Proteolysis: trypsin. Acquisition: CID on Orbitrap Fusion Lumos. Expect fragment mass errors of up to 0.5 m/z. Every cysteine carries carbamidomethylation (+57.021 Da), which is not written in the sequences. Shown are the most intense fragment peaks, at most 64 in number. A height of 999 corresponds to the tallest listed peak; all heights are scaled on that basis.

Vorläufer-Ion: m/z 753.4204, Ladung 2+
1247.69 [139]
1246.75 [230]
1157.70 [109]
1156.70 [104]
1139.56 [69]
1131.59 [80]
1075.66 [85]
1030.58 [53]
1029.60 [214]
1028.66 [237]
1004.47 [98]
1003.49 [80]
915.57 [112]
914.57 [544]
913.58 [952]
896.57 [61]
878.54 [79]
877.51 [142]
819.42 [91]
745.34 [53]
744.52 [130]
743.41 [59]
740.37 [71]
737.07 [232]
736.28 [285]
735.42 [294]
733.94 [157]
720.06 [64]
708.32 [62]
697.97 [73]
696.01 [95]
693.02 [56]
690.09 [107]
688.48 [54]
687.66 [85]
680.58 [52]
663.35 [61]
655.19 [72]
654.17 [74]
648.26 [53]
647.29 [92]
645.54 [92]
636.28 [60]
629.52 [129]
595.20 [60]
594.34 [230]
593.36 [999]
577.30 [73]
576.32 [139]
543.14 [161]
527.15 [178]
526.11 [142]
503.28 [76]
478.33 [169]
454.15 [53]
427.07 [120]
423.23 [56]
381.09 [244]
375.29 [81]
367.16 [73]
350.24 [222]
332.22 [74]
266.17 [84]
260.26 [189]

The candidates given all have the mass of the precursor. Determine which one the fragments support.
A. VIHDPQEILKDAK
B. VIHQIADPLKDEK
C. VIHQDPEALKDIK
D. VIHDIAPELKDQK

Answer C: VIHQDPEALKDIK. Matched b and y fragment ions: 7 for A, 7 for B, 17 for C and 5 for D.

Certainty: 99%
Matched peaks: 260.26 -> y2+, 332.22 -> b3-H2O+, 350.24 -> b3+, 375.29 -> y3+, 478.33 -> b4+, 503.28 -> y4+, 576.32 -> b5-NH3+, 593.36 -> b5+, 594.34 -> b5+ isotope, 744.52 -> p-H2O++, 819.42 -> b7+, 896.57 -> y8-NH3+, 913.58 -> y8+, 914.57 -> y8+ isotope, 1003.49 -> b9+, 1028.66 -> y9+, 1131.59 -> b10+, 1139.56 -> y10-NH3+, 1156.70 -> y10+, 1246.75 -> b11+, 1247.69 -> b11+ isotope